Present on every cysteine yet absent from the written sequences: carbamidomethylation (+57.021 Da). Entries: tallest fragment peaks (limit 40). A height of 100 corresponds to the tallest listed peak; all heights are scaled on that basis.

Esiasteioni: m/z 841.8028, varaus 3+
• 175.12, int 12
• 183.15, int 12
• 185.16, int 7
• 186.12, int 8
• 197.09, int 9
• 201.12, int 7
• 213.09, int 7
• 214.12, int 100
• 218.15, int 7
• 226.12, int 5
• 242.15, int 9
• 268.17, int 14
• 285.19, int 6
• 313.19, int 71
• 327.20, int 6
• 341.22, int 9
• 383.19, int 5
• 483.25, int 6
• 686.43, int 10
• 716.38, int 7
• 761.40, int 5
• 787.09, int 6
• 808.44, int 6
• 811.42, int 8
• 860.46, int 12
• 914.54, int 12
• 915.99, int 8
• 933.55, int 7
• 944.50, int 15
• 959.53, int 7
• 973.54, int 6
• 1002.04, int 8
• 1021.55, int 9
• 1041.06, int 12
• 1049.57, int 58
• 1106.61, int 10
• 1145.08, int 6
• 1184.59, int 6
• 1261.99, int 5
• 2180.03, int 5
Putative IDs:
  VNVLPLGSGAIAGTPFDIDRELLR	90%
Molecular formula: C113H187N31O34 | Calculated mass: 2522.3857 Da | Intensity explained: 70% | Bonds covered: 10 of 23 | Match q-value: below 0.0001 | Observed mass: 2522.387 Da
Fragment matches: 175.12 -> y(1), 686.43 -> y(5), 914.54 -> y(7), 716.38 -> y(12)^2, 808.44 -> y(14)^2, 915.99 -> y(17)^2, 944.50 -> y(18)^2, 1049.57 -> y(20)^2, 214.12 -> b(2), 313.19 -> b(3), 1041.06 -> y(20)-17^2, 197.09 -> b(2)-17, 186.12 -> a(2), 285.19 -> a(3), 242.15 -> internal-GAI, 268.17 -> internal-PLG, 327.20 -> internal-NVL, 483.25 -> internal-PLGSGA

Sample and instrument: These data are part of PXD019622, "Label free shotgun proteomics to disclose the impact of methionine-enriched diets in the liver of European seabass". Sample organism: Dicentrarchus labrax. Sample details: material: liver; time: 85 days of feeding. Enzyme: trypsin. The mass spectrometer used for acquisition was Q Exactive.